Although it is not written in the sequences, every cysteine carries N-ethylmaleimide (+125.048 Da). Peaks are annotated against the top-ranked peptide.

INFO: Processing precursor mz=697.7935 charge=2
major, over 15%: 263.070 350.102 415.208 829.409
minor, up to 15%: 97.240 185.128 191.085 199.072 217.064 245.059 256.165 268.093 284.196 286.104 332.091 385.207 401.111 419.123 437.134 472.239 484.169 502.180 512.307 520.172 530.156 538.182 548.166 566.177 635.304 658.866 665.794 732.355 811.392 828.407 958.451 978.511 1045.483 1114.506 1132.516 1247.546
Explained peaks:
185.13	y1
256.17	y2
385.21	y3
472.24	y4
635.30	y5
732.36	y6
829.41	y7
415.21	y7(2+)
958.45	y8
1045.48	y9
1132.52	y10
1247.55	y11
263.07	b2
350.10	b3
437.13	b4
566.18	b5
811.39	y7-18
1114.51	y10-18
199.07	b2-64
245.06	b2-18
286.10	b3-64
332.09	b3-18
419.12	b4-18
502.18	b5-64
548.17	b5-18
538.18	a5
665.79	precursor-64(2+)
Best candidate: M[Oxidation]DSSEPPYSEAR[Label:13C(6)15N(4)]
Certainty: 0.99
Explained intensity: 89%; Backbone bonds with an ion: 11 of 11; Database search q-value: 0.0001; From protein: Elongation factor 1-alpha 1 (eEF1alpha1, P08736); Location: 155-166

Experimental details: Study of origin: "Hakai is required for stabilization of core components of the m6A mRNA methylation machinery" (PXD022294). Biological source: Drosophila melanogaster. Sample conditions: strain: S2R+; material: cells; silac mix: Hakai knockdown (heavy) vs lacZ control knockdown (light), forward. Protein cleavage by trypsin. Fragmentation by HCD; spectra measured on Q Exactive Plus.